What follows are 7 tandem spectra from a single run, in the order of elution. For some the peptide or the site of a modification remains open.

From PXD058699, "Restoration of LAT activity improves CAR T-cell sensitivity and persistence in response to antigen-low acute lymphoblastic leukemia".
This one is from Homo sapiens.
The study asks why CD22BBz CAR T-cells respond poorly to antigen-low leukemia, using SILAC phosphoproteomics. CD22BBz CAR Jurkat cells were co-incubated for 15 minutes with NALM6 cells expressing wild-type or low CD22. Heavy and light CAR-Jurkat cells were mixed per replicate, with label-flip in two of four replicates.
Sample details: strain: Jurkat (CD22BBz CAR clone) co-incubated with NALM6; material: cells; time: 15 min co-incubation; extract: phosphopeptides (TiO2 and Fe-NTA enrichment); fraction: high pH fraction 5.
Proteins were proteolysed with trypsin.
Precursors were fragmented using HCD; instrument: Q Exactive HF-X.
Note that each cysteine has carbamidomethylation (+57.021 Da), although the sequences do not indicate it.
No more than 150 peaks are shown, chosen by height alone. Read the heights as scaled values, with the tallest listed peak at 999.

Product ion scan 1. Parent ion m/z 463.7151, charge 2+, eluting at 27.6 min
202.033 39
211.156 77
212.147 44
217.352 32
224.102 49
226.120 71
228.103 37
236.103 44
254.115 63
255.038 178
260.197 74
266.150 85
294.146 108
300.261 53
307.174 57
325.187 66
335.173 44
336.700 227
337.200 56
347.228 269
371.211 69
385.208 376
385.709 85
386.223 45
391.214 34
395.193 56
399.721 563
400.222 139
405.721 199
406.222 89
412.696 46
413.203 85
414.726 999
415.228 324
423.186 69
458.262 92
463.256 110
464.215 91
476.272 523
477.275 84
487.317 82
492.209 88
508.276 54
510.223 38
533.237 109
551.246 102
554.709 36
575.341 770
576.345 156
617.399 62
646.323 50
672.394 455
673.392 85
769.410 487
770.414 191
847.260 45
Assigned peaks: b3-H3PO4 (254.12) | b2 (255.04) | y2 (260.20) | y6²⁺ (336.70) | y6²⁺ iso1 (337.20) | y3 (347.23) | y7-H3PO4²⁺ (371.21) | int PVES (413.20) | precursor-H3PO4²⁺ (414.73) | precursor-H3PO4²⁺ iso1 (415.23) | y4-H2O (458.26) | y4 (476.27) | y4 iso1 (477.28) | y5 (575.34) | y5 iso1 (576.35) | y6 (672.39) | y6 iso1 (673.39)
Interpretation: SS(+79.97)PVESLK
Certainty: fairly confident
Also possible: S(+79.97)SPVESLK - doubtful
The doubt is over which residue is modified.
Matched intensity: 53% | Bonds covered: 5 of 7

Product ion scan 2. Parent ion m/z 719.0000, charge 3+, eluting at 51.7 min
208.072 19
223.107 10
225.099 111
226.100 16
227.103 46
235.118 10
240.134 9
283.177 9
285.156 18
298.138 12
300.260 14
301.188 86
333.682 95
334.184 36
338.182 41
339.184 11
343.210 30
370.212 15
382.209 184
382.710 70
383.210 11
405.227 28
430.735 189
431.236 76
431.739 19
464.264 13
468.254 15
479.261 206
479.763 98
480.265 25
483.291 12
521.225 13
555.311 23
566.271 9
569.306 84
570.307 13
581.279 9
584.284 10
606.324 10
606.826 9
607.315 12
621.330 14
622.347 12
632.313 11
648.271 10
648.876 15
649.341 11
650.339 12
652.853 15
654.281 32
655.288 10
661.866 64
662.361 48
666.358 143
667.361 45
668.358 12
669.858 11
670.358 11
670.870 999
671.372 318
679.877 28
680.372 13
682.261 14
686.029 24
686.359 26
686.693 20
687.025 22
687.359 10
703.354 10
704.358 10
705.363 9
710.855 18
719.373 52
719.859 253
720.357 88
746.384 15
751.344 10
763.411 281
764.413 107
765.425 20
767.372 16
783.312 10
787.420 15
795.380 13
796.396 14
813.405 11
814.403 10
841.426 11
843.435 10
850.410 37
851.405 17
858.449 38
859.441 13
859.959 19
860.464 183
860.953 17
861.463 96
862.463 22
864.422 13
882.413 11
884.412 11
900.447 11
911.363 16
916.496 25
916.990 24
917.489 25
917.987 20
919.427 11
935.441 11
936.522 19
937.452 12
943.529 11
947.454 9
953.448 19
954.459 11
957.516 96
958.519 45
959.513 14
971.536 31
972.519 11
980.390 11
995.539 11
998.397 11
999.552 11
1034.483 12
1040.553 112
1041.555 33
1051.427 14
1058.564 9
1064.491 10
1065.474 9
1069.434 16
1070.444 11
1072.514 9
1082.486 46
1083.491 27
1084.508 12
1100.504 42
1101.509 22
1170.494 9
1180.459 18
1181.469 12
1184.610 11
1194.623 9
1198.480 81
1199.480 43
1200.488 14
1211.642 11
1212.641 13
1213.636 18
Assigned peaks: int EP (227.10) | y5²⁺ (285.16) | int AEP (298.14) | y6²⁺ (333.68) | y6²⁺ iso1 (334.18) | y3 (343.21) | y7²⁺ (382.21) | y7²⁺ iso1 (382.71) | y7²⁺ iso2 (383.21) | y8²⁺ (430.74) | y8²⁺ iso1 (431.24) | y8²⁺ iso2 (431.74) | y9²⁺ (479.26) | y9²⁺ iso1 (479.76) | y9²⁺ iso2 (480.27) | y5 (569.31) | y5 iso1 (570.31) | b5-H3PO4 (584.28) | b11²⁺ (648.27) | y6 (666.36) | y6 iso1 (667.36) | b5 (682.26) | y7-NH3 (746.38) | y7 (763.41) | y7 iso1 (764.41) | b6 (783.31) | y8-NH3 (843.44) | y8 (860.46) | y8 iso1 (861.46) | y8 iso2 (862.46) | b7 (911.36) | y9 (957.52) | y9 iso1 (958.52) | b8-H2O (980.39) | b8 (998.40) | b9-H2O (1051.43) | b9 (1069.43) | b9 iso1 (1070.44) | b10-H3PO4 (1100.50) | b10-H3PO4 iso1 (1101.51) | b10-H2O (1180.46) | b10-H2O iso1 (1181.47) | b10 (1198.48) | b10 iso1 (1199.48) | b10 iso2 (1200.49)
Interpretation: YS(+79.97)TLHTQSAEPPPPPEPAR
Certainty: tentative
Also possible: YST(+79.97)LHTQSAEPPPPPEPAR - doubtful; Y(+79.97)STLHTQSAEPPPPPEPAR - doubtful
The doubt is over which residue is modified.

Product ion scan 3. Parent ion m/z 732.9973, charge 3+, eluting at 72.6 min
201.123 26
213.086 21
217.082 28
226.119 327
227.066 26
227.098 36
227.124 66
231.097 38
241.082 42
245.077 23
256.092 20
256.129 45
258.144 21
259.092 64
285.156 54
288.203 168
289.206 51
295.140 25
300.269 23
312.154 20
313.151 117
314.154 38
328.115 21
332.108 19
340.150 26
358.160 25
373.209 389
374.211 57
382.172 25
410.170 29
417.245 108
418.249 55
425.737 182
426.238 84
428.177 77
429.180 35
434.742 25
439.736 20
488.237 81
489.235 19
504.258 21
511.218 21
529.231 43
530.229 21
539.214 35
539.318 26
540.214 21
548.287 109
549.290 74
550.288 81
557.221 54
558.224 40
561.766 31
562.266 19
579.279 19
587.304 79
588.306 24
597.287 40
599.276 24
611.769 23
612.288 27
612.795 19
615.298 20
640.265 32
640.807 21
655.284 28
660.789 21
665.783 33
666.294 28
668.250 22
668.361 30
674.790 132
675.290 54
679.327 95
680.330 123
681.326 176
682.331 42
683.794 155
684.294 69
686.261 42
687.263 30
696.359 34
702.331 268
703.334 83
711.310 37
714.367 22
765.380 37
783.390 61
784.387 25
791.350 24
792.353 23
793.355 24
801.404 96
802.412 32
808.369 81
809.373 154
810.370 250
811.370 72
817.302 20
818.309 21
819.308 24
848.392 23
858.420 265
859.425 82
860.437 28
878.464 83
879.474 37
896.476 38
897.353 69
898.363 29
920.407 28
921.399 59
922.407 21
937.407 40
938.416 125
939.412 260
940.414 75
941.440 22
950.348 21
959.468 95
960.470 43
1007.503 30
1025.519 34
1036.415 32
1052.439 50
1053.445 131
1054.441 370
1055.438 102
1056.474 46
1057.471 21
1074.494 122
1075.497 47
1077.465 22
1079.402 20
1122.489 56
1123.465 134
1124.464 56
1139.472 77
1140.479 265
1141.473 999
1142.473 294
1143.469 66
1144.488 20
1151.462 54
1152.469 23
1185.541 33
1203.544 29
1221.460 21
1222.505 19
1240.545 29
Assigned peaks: a2 (231.10) | b2-H2O (241.08) | y2-H2O (258.14) | b2 (259.09) | int VDP (312.15) | b3-H2O (340.15) | b3 (358.16) | y3 (373.21) | y3 iso1 (374.21) | y4 (488.24) | y5 (587.30) | y5 iso1 (588.31) | b5-H2O (597.29) | b5 (615.30) | b6-H2O (696.36) | y6 (702.33) | y6 iso1 (703.33) | b6 (714.37) | b7-H3PO4 (783.39) | b7-H3PO4 iso1 (784.39) | y7 (801.40) | y7 iso1 (802.41) | y8 (858.42) | y8 iso1 (859.43) | b8-H3PO4 (896.48) | y9 (959.47) | y9 iso1 (960.47) | b9-H3PO4 (1025.52) | y10 (1074.49) | y10 iso1 (1075.50) | y11 (1203.54)
Interpretation: EEVKEVS(+79.97)IEDTGVDVDPEK
Certainty: confident
Matched intensity: 22% | Bonds covered: 13 of 18 | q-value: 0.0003

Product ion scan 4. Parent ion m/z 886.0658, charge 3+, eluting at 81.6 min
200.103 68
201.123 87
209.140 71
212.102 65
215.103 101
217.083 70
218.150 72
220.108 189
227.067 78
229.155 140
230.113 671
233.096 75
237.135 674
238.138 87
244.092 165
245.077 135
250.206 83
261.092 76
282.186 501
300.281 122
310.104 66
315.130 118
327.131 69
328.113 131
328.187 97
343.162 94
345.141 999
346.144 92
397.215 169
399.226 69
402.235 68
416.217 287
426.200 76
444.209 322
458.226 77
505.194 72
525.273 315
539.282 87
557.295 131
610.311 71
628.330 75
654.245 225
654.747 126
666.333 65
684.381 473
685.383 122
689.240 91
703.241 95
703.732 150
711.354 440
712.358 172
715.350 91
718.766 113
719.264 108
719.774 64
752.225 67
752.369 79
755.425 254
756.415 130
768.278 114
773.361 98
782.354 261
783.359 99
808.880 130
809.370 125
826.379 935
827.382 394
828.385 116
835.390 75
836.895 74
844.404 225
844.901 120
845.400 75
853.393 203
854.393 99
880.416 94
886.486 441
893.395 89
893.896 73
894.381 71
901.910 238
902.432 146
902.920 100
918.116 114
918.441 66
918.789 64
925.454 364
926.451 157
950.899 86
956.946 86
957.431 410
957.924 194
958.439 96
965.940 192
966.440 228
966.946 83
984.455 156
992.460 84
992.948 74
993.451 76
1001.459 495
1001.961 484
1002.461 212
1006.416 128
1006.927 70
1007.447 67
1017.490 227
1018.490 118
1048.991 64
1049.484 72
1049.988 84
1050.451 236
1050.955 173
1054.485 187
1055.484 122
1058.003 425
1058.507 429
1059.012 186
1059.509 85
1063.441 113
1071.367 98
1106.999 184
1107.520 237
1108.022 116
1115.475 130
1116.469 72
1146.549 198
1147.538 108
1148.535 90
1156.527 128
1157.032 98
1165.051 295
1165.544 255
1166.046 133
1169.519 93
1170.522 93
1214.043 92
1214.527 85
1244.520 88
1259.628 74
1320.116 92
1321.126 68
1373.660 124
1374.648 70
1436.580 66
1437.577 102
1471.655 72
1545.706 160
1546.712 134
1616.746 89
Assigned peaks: int AQ (200.10) | y2-NH3 (201.12) | b2-H2O (212.10) | int DV (215.10) | y2 (218.15) | b2 (230.11) | int EM-CO (233.10) | int QD (244.09) | int EM (261.09) | int AQD (315.13) | b3-H2O (327.13) | b3-NH3 (328.11) | int DVL (328.19) | int QDV (343.16) | b3 (345.14) | b3 iso1 (346.14) | int DVLA (399.23) | a4 (416.22) | b4-H2O (426.20) | b4 (444.21) | b5-H2O (539.28) | b5 (557.30) | b6 (628.33) | y7-H3PO4 (684.38) | y7-H3PO4 iso1 (685.38) | y8-H3PO4 (755.43) | y15-H3PO4²⁺ (773.36) | y7 (782.35) | y7 iso1 (783.36) | y16-H3PO4²⁺ (808.88) | y8-H2O (835.39) | y17-H3PO4²⁺ (844.40) | y17-H3PO4²⁺ iso1 (844.90) | y17-H3PO4²⁺ iso2 (845.40) | y8 (853.39) | y8 iso1 (854.39) | y17²⁺ (893.40) | y17²⁺ iso1 (893.90) | y18-H3PO4²⁺ (901.91) | y18²⁺ (950.90) | y19-H3PO4²⁺ (965.94) | y19-H3PO4²⁺ iso1 (966.44) | y19-H3PO4²⁺ iso2 (966.95) | y20-H3PO4²⁺ (1001.46) | y20-H3PO4²⁺ iso1 (1001.96) | y20-H3PO4²⁺ iso2 (1002.46) | y19-NH3²⁺ (1006.42) | y19-NH3²⁺ iso1 (1006.93) | y10-H3PO4 (1017.49) | y10-H3PO4 iso1 (1018.49) | y20²⁺ (1050.45) | y20²⁺ iso1 (1050.96) | y21-H3PO4²⁺ (1058.00) | y21-H3PO4²⁺ iso1 (1058.51) | y21-H3PO4²⁺ iso2 (1059.01) | y21-H3PO4²⁺ iso3 (1059.51) | y21²⁺ (1107.00) | y10 (1115.48) | y10 iso1 (1116.47) | y11-H3PO4 (1146.55) | y22²⁺ (1156.53) | y22²⁺ iso1 (1157.03) | y23-H3PO4²⁺ (1165.05) | y23-H3PO4²⁺ iso1 (1165.54) | y23-H3PO4²⁺ iso2 (1166.05) | y23²⁺ (1214.04) | y11 (1244.52) | y12-H3PO4 (1259.63) | y13-H3PO4 (1373.66) | y13 (1471.66) | y15-H3PO4 (1545.71) | y15-H3PO4 iso1 (1546.71) | y16-H3PO4 (1616.75)
Interpretation: TQDVLAQDAAGDNLEMMAPSRGS(+79.97)AK
Certainty: tentative
Also possible: TQDVLAQDAAGDNLEMMAPS(+79.97)RGSAK - tentative
The doubt is over which residue is modified.

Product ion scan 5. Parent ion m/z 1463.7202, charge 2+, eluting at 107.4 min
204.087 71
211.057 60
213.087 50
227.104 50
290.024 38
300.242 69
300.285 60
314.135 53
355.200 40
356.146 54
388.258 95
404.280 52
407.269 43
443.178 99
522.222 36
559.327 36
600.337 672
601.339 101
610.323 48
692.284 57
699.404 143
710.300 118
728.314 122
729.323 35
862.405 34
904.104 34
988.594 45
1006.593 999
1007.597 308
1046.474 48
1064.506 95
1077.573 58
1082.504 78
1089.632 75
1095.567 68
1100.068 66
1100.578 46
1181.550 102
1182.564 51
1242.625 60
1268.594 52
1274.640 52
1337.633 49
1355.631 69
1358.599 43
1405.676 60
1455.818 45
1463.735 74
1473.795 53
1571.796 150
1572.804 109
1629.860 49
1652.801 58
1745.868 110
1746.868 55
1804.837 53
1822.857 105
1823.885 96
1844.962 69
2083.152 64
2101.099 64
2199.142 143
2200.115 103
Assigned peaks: int PD (213.09) | int PE (227.10) | b3 (314.14) | int PGTV (355.20) | int PEE (356.15) | y3 (388.26) | b4 (443.18) | b5-H2O (522.22) | y5 (600.34) | y5 iso1 (601.34) | y6 (699.40) | b7-H2O (710.30) | b7 (728.31) | b7 iso1 (729.32) | y9-H2O (988.59) | y9 (1006.59) | y9 iso1 (1007.60) | b11-H2O (1064.51) | b11 (1082.50) | y10-H3PO4 (1089.63) | y21²⁺ (1100.07) | y21²⁺ iso1 (1100.58) | b12 (1181.55) | y24²⁺ (1242.63) | b13 (1268.59) | y11 (1274.64) | b14-H2O (1337.63) | b14 (1355.63) | y14 (1571.80) | y14 iso1 (1572.80) | b17 (1652.80) | y16 (1745.87) | y16 iso1 (1746.87) | b19-H3PO4 (1822.86) | y17 (1844.96) | y21 (2199.14)
Interpretation: SPEEPSTPGTVVSSPSIST(+79.97)PPIVPDIQK
Certainty: leaning
Also possible: SPEEPSTPGTVVSSPSIS(+79.97)TPPIVPDIQK - doubtful
The doubt is over which residue is modified.

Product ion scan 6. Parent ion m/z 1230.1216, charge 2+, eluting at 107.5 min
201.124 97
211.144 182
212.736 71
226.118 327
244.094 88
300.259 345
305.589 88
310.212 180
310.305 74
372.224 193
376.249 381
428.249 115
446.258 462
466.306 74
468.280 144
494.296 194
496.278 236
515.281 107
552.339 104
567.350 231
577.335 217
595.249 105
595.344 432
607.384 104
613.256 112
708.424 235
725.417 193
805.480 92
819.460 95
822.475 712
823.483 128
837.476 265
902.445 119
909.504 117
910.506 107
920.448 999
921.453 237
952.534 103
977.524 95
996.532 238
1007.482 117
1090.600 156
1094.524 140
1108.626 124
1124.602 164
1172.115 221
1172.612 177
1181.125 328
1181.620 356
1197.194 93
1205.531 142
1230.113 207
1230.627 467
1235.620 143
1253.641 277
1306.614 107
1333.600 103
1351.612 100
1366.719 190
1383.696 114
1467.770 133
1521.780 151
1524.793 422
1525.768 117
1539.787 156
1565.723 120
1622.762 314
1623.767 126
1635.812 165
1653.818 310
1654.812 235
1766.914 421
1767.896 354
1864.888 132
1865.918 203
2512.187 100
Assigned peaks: int PL (211.14) | int PLV (310.21) | y4-H2O (428.25) | y4 (446.26) | a5 (468.28) | int PSPLV (494.30) | b5 (496.28) | y5-H3PO4 (515.28) | int PLVLE (552.34) | a6 (567.35) | b6-H2O (577.34) | y5-H2O (595.25) | b6 (595.34) | int PSPLVL (607.38) | y5 (613.26) | b7 (708.42) | y7-H3PO4 (725.42) | b8-H2O (819.46) | y8-H3PO4 (822.48) | y8-H3PO4 iso1 (823.48) | b8 (837.48) | y8-H2O (902.45) | y9-H3PO4 (909.50) | y9-H3PO4 iso1 (910.51) | y8 (920.45) | y8 iso1 (921.45) | b10-H2O (977.52) | y10-H3PO4 (996.53) | y9 (1007.48) | b11-H2O (1090.60) | y10 (1094.52) | b11 (1108.63) | y11-H3PO4 (1124.60) | precursor-H3PO4²⁺ (1181.13) | precursor-H3PO4²⁺ iso1 (1181.62) | y11-NH3 (1205.53) | precursor²⁺ (1230.11) | y12-H3PO4 (1253.64) | y12-H2O (1333.60) | y12 (1351.61) | y13-H3PO4 (1366.72) | y14-H3PO4 (1467.77) | b15-H2O (1521.78) | y15-H3PO4 (1524.79) | b15 (1539.79) | y14 (1565.72) | y15 (1622.76) | y15 iso1 (1623.77) | y16-H3PO4 (1653.82) | y16-H3PO4 iso1 (1654.81) | y17-H3PO4 (1766.91) | y17 (1864.89)
Interpretation: TPSPLVLEGTIEQSSPPLS(+79.97)PTTK
Certainty: confident
Matched intensity: 73% | Bonds covered: 11 of 22 | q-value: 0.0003

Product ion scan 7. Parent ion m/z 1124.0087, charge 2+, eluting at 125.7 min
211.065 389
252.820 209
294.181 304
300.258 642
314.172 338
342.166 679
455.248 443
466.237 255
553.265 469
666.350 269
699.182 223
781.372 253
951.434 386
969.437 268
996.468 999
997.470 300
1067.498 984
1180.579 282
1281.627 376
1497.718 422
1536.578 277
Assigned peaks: y2 (294.18) | a3 (314.17) | b3 (342.17) | b4 (455.25) | y4 (466.24) | y5 (553.27) | y6 (666.35) | y7 (781.37) | b9-H3PO4 (969.44) | y9 (996.47) | y9 iso1 (997.47) | y10 (1067.50) | y11 (1180.58) | y12 (1281.63) | y14 (1497.72)
Interpretation: (+42.01)-ADILS(+79.97)QSETLASQDLSGDFK
Certainty: fairly confident
Also possible: (+42.01)-ADILSQS(+79.97)ETLASQDLSGDFK - doubtful
The doubt is over which residue is modified.
Matched intensity: 76% | Bonds covered: 12 of 19 | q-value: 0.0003